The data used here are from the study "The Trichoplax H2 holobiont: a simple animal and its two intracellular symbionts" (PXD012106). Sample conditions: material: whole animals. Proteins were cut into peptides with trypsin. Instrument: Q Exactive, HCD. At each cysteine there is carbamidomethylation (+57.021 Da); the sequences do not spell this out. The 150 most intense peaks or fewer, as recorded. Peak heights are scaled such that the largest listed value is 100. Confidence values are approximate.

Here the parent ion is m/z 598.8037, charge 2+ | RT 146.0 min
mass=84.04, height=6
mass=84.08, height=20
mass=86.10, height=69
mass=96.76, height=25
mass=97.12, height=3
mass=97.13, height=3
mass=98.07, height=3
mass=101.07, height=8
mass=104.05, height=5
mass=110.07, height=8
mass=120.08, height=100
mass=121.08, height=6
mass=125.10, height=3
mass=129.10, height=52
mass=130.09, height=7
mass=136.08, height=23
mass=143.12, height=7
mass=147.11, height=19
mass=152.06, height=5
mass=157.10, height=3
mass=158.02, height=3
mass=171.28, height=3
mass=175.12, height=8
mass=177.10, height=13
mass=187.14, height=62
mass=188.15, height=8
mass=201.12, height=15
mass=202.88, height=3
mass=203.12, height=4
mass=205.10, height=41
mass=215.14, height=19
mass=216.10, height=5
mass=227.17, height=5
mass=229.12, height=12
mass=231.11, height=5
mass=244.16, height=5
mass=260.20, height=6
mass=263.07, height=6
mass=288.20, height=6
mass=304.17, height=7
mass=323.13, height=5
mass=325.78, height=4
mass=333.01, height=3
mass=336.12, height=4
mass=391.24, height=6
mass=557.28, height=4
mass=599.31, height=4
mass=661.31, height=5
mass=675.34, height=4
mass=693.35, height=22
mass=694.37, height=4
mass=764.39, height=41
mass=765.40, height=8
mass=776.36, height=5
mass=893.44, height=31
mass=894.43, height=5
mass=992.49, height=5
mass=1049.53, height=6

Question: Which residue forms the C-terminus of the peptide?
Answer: Lysine (K)

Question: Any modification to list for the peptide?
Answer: The answer is no.

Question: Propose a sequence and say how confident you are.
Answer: FGVEASSQMIK
Confidence: near certain, 99%

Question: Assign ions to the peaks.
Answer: Imm-F 120.08, Imm-L/I 86.10, y1-H2O 129.10, y7 764.39, b2 205.10, y8 893.44, y6 693.35, Imm-K-NH3 84.08, y1 147.11, int(VE-CO) 201.12, a2 177.10, int(VE) 229.12, y7 isotope 765.40, Imm-Q 101.07, y1-NH3 130.09, b3 304.17, Imm-F isotope 121.08, Imm-E-H2O 84.04, y2 260.20, y3 391.24, y10 1049.53, Imm-M 104.05, int(SQ) 216.10, int(GV) 157.10

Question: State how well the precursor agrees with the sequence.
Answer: Since the calculated m/z is 598.8026, the error works out to +1.8 ppm.